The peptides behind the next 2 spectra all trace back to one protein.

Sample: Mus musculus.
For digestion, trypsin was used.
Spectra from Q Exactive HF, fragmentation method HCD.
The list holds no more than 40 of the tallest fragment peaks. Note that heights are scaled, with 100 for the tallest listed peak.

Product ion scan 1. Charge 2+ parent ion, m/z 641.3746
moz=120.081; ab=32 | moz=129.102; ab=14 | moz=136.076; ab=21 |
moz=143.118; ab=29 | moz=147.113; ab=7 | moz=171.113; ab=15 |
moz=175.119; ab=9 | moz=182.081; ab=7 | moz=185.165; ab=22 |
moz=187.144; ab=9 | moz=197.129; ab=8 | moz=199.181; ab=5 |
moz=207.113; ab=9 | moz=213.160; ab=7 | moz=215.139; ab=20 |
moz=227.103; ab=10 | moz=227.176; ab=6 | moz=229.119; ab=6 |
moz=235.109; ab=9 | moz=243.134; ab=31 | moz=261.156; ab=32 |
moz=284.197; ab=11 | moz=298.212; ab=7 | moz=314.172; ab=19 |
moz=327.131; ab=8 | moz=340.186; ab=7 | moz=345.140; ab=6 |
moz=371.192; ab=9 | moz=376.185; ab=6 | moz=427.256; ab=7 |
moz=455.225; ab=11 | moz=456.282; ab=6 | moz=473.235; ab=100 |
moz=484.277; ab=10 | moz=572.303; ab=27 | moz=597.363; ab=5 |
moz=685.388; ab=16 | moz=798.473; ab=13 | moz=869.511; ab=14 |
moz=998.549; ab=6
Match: GIIEALLVPDGGK (prob. 0.99)
Marked peaks: 129.102 y1-H2O; 143.118 a2; 147.113 y1; 171.113 b2; 185.165 internal LV-CO; 197.129 internal VP; 199.181 internal II-CO; 213.160 internal LV; 215.139 internal IE-CO; 227.176 internal II; 243.134 internal IE; 261.156 y3; 284.197 b3; 298.212 internal ALL; 314.172 internal IEA; 327.131 internal PDGG; 376.185 y4; 427.256 internal IIEA; 455.225 y5-H2O; 456.282 a5; 473.235 y5; 484.277 b5; 572.303 y6; 597.363 b6; 685.388 y7; 798.473 y8; 869.511 y9; 998.549 y10

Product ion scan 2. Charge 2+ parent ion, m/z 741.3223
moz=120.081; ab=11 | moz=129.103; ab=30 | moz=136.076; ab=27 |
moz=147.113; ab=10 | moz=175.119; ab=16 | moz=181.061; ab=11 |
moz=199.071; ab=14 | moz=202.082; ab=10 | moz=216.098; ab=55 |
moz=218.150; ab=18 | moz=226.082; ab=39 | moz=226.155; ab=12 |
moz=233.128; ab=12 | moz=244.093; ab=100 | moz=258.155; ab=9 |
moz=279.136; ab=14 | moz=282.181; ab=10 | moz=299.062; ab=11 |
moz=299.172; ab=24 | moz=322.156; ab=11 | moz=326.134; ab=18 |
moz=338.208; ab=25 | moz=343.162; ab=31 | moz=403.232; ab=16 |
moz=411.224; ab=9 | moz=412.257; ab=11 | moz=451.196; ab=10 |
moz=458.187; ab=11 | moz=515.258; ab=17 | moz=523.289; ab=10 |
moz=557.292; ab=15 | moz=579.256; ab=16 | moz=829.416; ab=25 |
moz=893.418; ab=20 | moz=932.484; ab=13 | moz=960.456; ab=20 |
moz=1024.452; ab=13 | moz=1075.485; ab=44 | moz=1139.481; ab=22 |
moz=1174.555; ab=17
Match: NEVDMSNIQEM[+15.9949]R (prob. 0.99)
Marked peaks: 175.119 y1; 202.082 internal SN; 216.098 a2; 226.082 b2-H2O; 244.093 b2; 258.155 y2-CH4SO; 322.156 y2; 326.134 b3-NH3; 343.162 b3; 451.196 y3; 458.187 b4; 515.258 y4-CH4SO; 579.256 y4; 829.416 y7-CH4SO; 893.418 y7; 960.456 y8-CH4SO; 1024.452 y8; 1075.485 y9-CH4SO; 1139.481 y9; 1174.555 y10-CH4SO

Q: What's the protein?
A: Dihydrolipoyllysine-residue succinyltransferase component of 2-oxoglutarate dehydrogenase complex, mitochondrial (Dlst, Q9D2G2).

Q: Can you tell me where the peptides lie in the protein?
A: GIIEALLVPDGGK (122-134), NEVDMSNIQEMR (253-264).

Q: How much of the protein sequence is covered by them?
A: Covered: 25 of 454 residues = 6%.